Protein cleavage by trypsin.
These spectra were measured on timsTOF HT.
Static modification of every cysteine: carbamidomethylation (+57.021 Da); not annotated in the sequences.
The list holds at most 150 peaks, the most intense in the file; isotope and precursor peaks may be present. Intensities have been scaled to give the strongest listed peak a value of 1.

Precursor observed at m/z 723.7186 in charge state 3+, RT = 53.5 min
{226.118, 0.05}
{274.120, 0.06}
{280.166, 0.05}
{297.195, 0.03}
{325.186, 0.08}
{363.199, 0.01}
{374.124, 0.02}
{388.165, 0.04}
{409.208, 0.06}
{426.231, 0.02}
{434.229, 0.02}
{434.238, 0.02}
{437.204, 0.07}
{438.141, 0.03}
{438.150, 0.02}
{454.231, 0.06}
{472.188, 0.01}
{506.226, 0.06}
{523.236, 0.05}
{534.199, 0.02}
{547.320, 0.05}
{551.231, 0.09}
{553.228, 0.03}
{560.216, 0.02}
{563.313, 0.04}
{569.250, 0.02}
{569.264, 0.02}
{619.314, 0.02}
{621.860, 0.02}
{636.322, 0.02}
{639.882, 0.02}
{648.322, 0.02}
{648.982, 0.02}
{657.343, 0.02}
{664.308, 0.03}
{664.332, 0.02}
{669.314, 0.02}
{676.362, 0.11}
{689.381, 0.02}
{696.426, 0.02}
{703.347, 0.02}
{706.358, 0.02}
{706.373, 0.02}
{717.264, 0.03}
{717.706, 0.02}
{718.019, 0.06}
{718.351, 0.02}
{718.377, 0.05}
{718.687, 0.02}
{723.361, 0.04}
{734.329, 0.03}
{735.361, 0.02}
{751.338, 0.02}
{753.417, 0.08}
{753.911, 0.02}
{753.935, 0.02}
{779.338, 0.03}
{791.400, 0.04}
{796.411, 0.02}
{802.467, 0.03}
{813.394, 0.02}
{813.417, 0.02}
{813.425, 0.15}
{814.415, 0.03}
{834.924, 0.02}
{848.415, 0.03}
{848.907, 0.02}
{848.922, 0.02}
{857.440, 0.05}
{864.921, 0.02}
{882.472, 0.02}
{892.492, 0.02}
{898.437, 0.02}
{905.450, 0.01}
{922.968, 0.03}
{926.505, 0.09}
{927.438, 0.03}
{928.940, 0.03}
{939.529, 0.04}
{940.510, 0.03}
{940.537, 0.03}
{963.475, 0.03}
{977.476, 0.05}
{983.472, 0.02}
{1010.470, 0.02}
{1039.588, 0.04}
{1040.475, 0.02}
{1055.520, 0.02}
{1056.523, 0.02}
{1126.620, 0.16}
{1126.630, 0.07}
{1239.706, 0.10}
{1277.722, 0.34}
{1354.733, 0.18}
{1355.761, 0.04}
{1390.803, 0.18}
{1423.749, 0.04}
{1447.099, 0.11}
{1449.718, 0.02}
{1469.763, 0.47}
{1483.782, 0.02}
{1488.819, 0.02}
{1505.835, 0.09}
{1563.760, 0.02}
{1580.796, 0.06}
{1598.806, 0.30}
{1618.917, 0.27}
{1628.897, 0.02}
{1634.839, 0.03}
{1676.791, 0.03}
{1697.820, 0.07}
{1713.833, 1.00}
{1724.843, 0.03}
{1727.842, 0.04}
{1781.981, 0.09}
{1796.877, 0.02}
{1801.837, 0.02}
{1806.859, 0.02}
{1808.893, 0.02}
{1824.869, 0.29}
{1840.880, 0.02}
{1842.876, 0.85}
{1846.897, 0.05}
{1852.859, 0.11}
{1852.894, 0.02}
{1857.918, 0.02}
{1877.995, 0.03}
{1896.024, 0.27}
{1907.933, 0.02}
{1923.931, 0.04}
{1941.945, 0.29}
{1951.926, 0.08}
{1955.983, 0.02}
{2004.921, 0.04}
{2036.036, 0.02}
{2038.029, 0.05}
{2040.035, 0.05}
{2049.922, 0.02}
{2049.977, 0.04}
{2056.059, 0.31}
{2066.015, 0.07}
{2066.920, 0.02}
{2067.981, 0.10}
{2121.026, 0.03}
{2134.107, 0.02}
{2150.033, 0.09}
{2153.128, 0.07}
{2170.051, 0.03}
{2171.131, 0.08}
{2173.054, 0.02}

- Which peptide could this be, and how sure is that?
  ICNYIDIPLQHINSDLLK (99%)

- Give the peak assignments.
  274.120	b(2)
388.165	b(3)
438.141	int. CNY
506.226	int. NYID
523.236	a(4)
534.199	b(4)-17
551.231	b(4)
636.322	a(5)
664.308	b(5)
689.381	y(6)
717.706	p-18(3+)
753.417	y(13)(2+)
779.338	b(6)
802.467	y(7)
939.529	y(8)
940.537	y(8) isotope
1277.722	y(11)
1390.803	y(12)
1488.819	y(13)-17
1505.835	y(13)
1618.917	y(14)
1781.981	y(15)
1796.877	b(15)
1877.995	y(16)-18
1896.024	y(16)
2038.029	y(17)-18
2056.059	y(17)

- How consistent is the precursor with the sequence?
  Calc. m/z 723.7173, error +1.8 ppm.

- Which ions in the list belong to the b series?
  b2, b3, b4, b5, b6 and b15.

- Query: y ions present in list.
  y6, y7, y8, y11, y12, y13, y14, y15, y16 and y17.